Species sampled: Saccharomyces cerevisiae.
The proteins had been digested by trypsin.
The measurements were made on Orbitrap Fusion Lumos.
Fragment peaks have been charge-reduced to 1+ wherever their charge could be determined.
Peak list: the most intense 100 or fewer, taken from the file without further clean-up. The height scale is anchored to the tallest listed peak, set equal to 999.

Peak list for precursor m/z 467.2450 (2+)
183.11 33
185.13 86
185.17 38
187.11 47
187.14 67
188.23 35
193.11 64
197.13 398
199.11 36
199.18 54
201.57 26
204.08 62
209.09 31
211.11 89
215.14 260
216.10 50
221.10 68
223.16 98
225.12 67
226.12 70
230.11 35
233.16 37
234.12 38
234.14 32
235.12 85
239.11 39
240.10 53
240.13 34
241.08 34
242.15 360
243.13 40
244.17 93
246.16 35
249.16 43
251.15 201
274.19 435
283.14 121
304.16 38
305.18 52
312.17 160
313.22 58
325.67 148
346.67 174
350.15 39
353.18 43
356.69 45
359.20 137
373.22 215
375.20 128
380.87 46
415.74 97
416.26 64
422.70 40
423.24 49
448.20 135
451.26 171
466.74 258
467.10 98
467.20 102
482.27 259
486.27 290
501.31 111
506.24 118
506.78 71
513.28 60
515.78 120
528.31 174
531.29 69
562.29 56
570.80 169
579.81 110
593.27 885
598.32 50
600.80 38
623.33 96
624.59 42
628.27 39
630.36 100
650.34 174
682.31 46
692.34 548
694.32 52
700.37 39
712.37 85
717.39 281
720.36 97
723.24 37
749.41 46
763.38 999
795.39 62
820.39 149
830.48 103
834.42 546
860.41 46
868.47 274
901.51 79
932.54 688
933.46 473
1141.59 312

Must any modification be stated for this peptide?
No, none to report.

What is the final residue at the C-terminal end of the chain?
Arginine, R.

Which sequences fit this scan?
VAAVSMAER - 0.99

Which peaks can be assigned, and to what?
b3 (242.15) | y2 (304.16) | y6 2+ (346.67) | y3 (375.20) | y4 (506.24) | y5 (593.27) | y6 (692.34) | y7 (763.38) | y8 (834.42)

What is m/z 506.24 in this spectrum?
m/z 506.24 is due to y4, that is, the last 4 residues (MAER), charge 1+.

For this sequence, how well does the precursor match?
Expected m/z 467.2448; deviation +0.5 ppm.

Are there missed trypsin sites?
No site was missed.